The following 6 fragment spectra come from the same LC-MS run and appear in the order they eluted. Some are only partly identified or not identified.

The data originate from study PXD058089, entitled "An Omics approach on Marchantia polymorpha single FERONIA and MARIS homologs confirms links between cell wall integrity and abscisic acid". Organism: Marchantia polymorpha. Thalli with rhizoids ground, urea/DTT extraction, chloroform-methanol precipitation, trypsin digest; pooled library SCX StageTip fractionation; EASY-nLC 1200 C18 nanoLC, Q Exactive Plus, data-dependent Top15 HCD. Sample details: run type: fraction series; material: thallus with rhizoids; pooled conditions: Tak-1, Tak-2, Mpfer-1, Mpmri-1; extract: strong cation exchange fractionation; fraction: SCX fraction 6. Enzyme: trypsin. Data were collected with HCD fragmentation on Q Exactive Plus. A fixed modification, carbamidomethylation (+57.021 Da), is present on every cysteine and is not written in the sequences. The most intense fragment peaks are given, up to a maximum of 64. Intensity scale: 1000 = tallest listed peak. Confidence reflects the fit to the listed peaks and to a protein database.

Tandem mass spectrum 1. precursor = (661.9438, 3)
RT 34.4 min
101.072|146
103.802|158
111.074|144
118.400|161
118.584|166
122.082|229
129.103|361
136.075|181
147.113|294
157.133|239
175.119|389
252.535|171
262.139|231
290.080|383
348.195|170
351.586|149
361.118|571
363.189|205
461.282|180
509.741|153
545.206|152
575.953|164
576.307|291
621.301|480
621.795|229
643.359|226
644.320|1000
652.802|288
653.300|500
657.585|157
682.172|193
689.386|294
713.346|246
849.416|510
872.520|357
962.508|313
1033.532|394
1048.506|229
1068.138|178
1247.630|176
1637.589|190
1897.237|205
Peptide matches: no peptide assigned
Precursor neutral mass: 1982.810 Da

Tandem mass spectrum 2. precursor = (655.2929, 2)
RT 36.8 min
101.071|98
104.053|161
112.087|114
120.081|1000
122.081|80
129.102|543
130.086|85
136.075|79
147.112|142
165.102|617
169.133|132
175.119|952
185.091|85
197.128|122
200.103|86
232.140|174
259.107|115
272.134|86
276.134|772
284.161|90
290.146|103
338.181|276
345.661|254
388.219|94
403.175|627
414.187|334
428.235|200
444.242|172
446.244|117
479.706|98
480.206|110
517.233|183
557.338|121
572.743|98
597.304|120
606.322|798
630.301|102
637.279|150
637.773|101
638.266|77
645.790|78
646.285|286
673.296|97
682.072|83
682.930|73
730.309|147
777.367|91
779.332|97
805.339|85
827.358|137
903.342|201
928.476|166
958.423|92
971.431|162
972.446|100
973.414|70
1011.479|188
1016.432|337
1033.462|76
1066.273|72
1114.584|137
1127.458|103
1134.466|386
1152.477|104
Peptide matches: no confident match
Precursor neutral mass: 1308.571 Da

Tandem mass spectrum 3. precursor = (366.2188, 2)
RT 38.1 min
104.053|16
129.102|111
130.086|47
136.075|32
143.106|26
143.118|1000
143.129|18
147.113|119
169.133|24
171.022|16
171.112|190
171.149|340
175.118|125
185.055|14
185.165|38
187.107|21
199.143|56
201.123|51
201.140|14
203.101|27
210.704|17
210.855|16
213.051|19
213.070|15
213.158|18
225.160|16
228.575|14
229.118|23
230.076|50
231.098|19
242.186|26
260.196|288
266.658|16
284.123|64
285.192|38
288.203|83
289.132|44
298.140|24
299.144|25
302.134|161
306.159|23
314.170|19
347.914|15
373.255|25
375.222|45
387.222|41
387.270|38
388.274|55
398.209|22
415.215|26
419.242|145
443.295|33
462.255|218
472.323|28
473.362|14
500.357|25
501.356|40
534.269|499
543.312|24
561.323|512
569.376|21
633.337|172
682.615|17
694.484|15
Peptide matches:
1. GIVSDLK, 0.85
Modifications: none; Precursor mass error: +0.7 ppm; Bond coverage: 5 of 6; Precursor neutral mass: 730.423 Da; Order not fixed by the main ion series: G1-I2
Peak assignments: 129.102 is y1-18, 130.086 is y1-17, 143.118 is a2, 147.113 is y1, 171.112 is b2, 185.165 is int(IV-28), 187.107 is int(VS), 201.123 is int(DL-28), 213.158 is int(IV), 229.118 is int(DL), 242.186 is a3, 260.196 is y2, 284.123 is int(VSD-18), 302.134 is int(VSD), 375.222 is y3, 415.215 is int(IVSD), 462.255 is y4, 543.312 is y5-18, 561.323 is y5

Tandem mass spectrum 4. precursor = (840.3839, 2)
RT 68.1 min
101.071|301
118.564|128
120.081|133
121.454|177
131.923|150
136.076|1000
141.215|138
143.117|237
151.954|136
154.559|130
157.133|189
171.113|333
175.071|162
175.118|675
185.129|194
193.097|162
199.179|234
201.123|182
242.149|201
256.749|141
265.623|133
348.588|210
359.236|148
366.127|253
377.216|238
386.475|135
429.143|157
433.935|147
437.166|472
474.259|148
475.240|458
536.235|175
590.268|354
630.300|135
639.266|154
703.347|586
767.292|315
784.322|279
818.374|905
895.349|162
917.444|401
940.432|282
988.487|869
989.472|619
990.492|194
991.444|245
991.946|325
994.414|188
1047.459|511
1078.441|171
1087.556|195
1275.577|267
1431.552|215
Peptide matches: unassigned
Precursor neutral mass: 1678.753 Da

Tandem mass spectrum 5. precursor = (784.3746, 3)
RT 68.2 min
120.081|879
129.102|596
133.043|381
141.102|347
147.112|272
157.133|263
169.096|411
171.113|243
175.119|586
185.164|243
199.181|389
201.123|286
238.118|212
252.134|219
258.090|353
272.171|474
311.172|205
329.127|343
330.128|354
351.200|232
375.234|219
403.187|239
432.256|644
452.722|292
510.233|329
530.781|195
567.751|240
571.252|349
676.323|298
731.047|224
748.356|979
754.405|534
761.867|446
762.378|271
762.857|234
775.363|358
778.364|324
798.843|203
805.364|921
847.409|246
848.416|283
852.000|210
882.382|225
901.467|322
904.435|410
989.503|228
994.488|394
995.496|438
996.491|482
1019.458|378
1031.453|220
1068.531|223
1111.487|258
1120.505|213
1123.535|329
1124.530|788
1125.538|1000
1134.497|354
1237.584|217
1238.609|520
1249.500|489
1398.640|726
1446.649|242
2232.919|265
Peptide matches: unknown
Precursor neutral mass: 2350.102 Da

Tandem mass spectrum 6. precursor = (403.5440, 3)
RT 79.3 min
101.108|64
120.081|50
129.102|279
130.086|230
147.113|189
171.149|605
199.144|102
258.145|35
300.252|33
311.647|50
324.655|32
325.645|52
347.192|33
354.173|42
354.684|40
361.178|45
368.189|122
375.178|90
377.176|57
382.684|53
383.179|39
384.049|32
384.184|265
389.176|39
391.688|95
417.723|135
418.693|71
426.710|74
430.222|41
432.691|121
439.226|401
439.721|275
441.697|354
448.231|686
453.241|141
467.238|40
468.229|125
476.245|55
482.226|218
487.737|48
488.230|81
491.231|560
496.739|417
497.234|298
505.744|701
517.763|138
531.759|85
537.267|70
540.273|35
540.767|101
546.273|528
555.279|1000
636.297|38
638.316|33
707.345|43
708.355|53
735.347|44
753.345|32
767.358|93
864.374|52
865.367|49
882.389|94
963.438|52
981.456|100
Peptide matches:
1. VVDLYQRCR, 0.65
Precursor neutral mass: 1207.610 Da
Peak assignments: 171.149 is a2, 199.144 is b2, 383.179 is y5-17^2, 391.688 is y5^2, 439.721 is y6-17^2, 448.231 is y6^2, 496.739 is y7-18^2, 497.234 is y7-17^2, 505.744 is y7^2, 546.273 is y8-18^2, 555.279 is y8^2